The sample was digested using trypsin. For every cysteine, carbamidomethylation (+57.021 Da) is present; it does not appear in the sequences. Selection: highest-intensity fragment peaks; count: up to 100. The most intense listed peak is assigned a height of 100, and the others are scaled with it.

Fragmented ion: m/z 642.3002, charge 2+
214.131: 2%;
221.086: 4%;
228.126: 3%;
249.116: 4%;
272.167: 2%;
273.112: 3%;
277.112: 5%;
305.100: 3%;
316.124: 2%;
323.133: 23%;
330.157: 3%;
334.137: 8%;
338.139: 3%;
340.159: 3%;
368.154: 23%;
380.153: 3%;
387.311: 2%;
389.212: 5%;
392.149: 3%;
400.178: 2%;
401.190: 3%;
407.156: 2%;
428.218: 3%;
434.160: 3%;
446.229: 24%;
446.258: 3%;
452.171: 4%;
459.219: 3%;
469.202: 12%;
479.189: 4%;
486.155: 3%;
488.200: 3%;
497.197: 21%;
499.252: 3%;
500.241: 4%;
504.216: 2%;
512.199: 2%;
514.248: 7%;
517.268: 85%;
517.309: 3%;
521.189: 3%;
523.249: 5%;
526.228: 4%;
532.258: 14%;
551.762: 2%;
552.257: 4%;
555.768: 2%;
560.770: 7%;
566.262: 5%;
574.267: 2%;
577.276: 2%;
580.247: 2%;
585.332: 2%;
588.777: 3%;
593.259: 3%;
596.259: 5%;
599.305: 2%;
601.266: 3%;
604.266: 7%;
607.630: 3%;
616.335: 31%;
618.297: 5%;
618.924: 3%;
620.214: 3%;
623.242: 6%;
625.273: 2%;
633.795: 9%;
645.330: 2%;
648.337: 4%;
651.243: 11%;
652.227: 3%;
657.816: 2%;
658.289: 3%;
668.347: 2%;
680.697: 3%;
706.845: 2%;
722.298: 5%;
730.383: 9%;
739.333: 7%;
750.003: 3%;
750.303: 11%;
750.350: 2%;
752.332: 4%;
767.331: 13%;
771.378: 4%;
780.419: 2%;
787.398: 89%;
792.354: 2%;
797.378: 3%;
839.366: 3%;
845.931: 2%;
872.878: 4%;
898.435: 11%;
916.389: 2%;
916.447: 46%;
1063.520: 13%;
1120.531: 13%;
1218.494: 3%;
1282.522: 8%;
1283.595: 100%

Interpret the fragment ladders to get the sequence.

The precursor ion (m/z 642.3002, charge 2+) has a neutral mass of 1282.586 Da.

y ions read from the C-terminal end; the starting point is water plus a proton (19.018):
y? 389.212: +370.194 = residues left unassigned
y? 446.229: +57.017 = G
y? 517.268: +71.039 = A
y? 616.335: +99.067 = V
y? 730.383: +114.048 = N
y? 787.398: +57.015 = G
y? 916.447: +129.049 = E
y? 1063.520: +147.073 = F
y? 1120.531: +57.011 = G
From: last y ion; to: whole peptide (MH+); difference: 163.06 = Y

Series: b; read from: N-terminus; start: a proton (1.007):
b? 368.154: +367.147 = residues left unassigned
b? 497.197: +129.043 = E
b? 767.331: +270.134 = a gap (could be N + R, in either order)

What the steps support is YGFEGNVAG{370.194}; they leave the rest open.

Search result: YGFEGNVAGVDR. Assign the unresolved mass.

VDR weighs 370.196, for the gap of 370.194.
Calculated mass 1282.594 Da; observed 1282.586 Da.

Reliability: 99%
Annotation: 273.11 [y2-NH3]; 334.14 [int(GFE)]; 340.16 [a3]; 368.15 [b3]; 389.21 [y3]; 400.18 [int(EGNV)]; 428.22 [y4-H2O]; 446.23 [y4]; 469.20 [a4]; 479.19 [b4-H2O]; 497.20 [b4]; 499.25 [y5-H2O]; 500.24 [y5-NH3]; 517.27 [y5]; 523.25 [y10-H2O²⁺]; 532.26 [y10²⁺]; 551.76 [y11-H2O²⁺]; 552.26 [y11-NH3²⁺]; 560.77 [y11²⁺]; 599.31 [y6-NH3]; 616.34 [y6]; 633.80 [precursor-NH3²⁺]; 651.24 [b6-NH3]; 730.38 [y7]; 739.33 [a7]; 750.30 [b7-NH3]; 767.33 [b7]; 787.40 [y8]; 898.44 [y9-H2O]; 916.45 [y9]; 1063.52 [y10]; 1120.53 [y11]; 1283.60 [precursor]